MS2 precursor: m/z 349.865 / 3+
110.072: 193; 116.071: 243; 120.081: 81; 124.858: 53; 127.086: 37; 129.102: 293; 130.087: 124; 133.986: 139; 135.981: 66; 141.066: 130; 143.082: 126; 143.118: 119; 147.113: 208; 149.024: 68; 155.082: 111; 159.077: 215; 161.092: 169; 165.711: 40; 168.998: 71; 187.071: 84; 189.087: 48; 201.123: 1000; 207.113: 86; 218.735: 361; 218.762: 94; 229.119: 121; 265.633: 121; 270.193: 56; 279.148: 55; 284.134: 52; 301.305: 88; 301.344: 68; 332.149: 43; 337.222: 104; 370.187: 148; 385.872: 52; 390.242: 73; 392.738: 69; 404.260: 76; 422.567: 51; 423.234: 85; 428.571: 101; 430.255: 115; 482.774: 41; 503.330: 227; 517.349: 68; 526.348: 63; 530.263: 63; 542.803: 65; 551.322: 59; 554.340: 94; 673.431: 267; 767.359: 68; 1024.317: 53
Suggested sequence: STGEGIIRSK (prob. 99%)
Formula: C43H78N14O16 | Taxon: Mus musculus | Neutral mass: 1046.573 Da
Annotated peaks:
147.113	y1
390.242	y3
503.330	y4
673.431	y6
337.222	y6++
430.255	y8++
189.087	b2
129.102	y1-H2O
130.087	y1-NH3
392.738	y7-H2O++
161.092	a2

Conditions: The sample under study is from Mus musculus. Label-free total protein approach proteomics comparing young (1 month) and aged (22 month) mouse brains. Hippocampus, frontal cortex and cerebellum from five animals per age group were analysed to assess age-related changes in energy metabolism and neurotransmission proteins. Conditions of this sample: strain: C57BL/10J; extract: SDS lysate, MED FASP LysC and trypsin digest. For digestion, trypsin was used. Instrument: Q Exactive HF (fragmentation by HCD).